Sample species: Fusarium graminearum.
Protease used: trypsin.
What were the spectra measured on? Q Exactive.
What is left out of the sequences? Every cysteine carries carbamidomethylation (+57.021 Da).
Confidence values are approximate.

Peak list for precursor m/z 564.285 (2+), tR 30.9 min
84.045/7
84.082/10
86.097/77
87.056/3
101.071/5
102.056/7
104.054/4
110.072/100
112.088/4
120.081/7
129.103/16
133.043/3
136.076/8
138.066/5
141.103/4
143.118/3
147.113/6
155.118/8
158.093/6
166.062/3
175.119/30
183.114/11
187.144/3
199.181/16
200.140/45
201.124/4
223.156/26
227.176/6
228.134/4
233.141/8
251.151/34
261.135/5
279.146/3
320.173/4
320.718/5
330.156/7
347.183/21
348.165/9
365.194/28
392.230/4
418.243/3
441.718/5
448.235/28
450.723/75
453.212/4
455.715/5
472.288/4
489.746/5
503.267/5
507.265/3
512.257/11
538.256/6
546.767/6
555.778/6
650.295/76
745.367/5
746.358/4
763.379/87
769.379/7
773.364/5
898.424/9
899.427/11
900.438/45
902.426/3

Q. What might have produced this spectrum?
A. NLHLSDCLR
Probability: 0.99

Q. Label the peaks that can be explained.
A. 175.119: y1, 448.235: y3, 650.295: y5, 763.379: y6, 900.438: y7, 450.723: y7++, 507.265: y8++, 228.134: b2, 365.194: b3, 158.093: y1-NH3, 745.367: y6-H2O, 746.358: y6-NH3, 441.718: y7-H2O++, 347.183: b3-H2O, 348.165: b3-NH3, 87.056: a1, 200.140: a2, 555.778: p-NH3++, 183.114: int(LS-H2O), 201.124: int(LS), 223.156: int(LH-CO), 251.151: int(LH), 453.212: int(HLSD), 86.097: immonium L/I, 110.072: immonium H, 112.088: immonium R-NH3, 133.043: immonium C(cam)